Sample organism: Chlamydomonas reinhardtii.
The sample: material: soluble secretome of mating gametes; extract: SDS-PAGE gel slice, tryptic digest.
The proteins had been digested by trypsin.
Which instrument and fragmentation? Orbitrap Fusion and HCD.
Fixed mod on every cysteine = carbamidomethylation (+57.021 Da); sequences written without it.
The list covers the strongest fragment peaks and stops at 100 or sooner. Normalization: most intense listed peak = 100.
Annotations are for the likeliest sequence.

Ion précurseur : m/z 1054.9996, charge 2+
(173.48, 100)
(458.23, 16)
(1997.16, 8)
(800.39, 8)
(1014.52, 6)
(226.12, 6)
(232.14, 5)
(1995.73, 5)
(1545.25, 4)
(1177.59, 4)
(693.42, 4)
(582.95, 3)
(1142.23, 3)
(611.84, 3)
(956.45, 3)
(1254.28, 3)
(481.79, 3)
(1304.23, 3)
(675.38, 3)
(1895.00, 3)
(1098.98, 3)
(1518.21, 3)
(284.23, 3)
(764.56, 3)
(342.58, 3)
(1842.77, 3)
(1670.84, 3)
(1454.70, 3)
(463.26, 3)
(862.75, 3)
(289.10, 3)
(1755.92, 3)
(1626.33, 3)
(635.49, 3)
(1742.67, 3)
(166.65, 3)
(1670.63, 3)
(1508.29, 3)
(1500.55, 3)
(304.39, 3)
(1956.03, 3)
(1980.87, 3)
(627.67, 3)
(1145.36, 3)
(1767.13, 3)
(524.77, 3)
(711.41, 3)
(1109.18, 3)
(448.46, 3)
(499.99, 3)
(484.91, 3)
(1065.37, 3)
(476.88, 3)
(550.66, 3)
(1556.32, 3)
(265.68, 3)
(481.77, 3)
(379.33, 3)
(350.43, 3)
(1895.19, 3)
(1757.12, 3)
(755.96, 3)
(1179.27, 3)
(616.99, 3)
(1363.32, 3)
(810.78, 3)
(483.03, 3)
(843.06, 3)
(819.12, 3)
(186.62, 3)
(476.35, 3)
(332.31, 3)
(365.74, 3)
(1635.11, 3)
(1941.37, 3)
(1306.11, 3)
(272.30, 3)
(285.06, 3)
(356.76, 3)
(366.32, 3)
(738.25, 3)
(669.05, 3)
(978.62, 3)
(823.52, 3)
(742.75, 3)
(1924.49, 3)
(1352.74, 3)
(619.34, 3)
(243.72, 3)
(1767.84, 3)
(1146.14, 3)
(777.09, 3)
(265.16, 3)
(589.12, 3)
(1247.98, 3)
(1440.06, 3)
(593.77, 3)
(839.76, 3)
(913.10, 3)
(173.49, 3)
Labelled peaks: 232.14 is y_2 +GR | 458.23 is y_4 +PE | 800.39 is y_8 | 1014.52 is y_10 +TL | 1177.59 is y_11 +Y | 226.12 is b_3-18
Assignment: ATALCQTDAYTLGGLDPEGR, probability 90%
Chemical formula: C88H141N25O33S
Calculated mass: 2107.9844 Da
Intensity explained: 10%
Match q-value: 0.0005
Protein: S-(hydroxymethyl)glutathione dehydrogenase (CHLRE_12g543400v5, A0A2K3D6R4)
Protein positions: 44-63
Protein's organism: Chlamydomonas reinhardtii